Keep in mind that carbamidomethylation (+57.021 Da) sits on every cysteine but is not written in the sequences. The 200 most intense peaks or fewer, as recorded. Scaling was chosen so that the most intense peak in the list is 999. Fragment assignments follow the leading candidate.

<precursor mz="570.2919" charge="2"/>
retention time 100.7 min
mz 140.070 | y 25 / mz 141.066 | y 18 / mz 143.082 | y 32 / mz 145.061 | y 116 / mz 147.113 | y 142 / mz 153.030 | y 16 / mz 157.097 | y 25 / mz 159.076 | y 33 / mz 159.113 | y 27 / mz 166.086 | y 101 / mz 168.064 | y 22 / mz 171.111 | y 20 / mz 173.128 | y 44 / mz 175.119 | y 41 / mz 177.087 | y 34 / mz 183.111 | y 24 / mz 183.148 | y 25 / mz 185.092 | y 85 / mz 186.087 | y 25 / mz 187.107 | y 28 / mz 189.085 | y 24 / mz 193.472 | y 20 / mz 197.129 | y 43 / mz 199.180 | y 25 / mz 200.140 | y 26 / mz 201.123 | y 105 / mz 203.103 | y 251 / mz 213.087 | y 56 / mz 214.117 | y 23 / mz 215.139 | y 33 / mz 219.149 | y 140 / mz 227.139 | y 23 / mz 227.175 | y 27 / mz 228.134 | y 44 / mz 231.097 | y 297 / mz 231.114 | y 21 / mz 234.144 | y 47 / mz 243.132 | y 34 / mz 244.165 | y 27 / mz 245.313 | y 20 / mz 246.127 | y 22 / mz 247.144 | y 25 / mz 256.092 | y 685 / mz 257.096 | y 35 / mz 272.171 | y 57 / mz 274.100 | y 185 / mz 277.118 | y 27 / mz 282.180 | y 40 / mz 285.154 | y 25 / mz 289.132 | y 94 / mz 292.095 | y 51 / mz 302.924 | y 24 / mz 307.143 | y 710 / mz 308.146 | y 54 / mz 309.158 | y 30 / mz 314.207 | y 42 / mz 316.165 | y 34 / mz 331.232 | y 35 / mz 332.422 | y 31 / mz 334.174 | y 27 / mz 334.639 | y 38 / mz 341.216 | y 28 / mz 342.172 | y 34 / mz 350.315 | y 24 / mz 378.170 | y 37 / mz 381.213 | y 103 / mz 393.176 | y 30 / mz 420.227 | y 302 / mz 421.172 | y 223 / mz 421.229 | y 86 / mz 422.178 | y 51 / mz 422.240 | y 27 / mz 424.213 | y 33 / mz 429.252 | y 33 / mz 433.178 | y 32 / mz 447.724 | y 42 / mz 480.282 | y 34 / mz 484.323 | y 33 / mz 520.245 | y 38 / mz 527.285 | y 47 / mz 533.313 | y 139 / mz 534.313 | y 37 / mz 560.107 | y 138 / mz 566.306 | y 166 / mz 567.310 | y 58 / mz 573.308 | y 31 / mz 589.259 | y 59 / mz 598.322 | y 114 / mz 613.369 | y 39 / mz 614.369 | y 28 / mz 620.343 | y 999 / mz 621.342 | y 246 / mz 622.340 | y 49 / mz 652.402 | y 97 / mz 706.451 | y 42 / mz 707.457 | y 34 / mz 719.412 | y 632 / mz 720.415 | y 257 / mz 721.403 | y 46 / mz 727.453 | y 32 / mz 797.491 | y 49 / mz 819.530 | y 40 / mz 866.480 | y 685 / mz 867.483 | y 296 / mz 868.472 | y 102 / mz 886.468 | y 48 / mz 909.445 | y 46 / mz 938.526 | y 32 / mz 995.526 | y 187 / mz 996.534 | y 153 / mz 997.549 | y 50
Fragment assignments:
m/z 145.06: b1+
m/z 147.11: y1+
m/z 159.11: int VS-CO
m/z 173.13: int SL-CO
m/z 183.11: int SL-H2O
m/z 187.11: int VS
m/z 199.18: int LL-CO
m/z 201.12: int SL
m/z 219.15: int FV-CO
m/z 227.18: int LL
m/z 247.14: int FV
m/z 256.09: b2-H2O+
m/z 257.10: b2-H2O+ iso1
m/z 274.10: b2+
m/z 277.12: int EF
m/z 289.13: y2-H2O+
m/z 307.14: y2+
m/z 308.15: y2+ iso1
m/z 314.21: int SLL
m/z 316.17: int FVS-H2O
m/z 334.17: int FVS
m/z 393.18: a3+
m/z 420.23: y3+
m/z 421.17: b3+
m/z 421.23: y3+ iso1
m/z 422.18: b3+ iso1
m/z 520.25: b4+
m/z 533.31: y4+
m/z 534.31: y4+ iso1
m/z 589.26: b5-H2O+
m/z 620.34: y5+
m/z 621.34: y5+ iso1
m/z 622.34: y5+ iso2
m/z 719.41: y6+
m/z 720.42: y6+ iso1
m/z 866.48: y7+
m/z 867.48: y7+ iso1
m/z 995.53: y8+
m/z 996.53: y8+ iso1
Likeliest peptide: [Carbamyl]-TEFVSLLCK
Confidence: very strong, 99%
Modifications: carbamylation on the N-terminus; Elemental formula: C50H82N12O16S; Theoretical neutral mass: 1138.5692 Da; Mass error: +0.0 ppm; Explained intensity: 67%; Observed mass: 1138.569 Da

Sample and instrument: Organism(s): Homo sapiens. The sample: strain: NB4; material: cells; medium: RPMI-1640; method: label-free nanoLC-MS/MS, Q Exactive, Top10 HCD. Proteolysis: trypsin. Fragmentation was done with HCD.